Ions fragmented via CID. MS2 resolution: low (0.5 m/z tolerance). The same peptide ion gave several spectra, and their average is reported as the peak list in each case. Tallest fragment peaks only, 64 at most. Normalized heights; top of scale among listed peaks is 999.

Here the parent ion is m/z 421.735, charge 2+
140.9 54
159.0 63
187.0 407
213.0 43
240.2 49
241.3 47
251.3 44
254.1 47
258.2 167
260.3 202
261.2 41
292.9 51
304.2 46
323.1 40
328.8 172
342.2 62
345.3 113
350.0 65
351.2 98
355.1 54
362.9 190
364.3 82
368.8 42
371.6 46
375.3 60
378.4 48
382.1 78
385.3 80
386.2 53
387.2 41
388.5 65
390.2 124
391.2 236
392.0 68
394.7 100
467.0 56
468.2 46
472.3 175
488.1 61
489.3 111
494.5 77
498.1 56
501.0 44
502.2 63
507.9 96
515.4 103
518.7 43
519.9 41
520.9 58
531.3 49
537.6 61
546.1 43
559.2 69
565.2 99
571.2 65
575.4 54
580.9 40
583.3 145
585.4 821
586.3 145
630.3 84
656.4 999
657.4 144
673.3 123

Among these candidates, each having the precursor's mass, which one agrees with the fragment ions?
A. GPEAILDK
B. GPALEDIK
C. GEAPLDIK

Candidate C.

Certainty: 0.98
Assigned peaks: 187.0 b2, 240.2 b3-H2O, 258.2 b3, 260.3 y2, 328.8 y6^2, 355.1 b4, 375.3 y3, 565.2 b6-H2O, 583.3 b6, 585.4 y5, 586.3 y5 13C, 656.4 y6, 657.4 y6 13C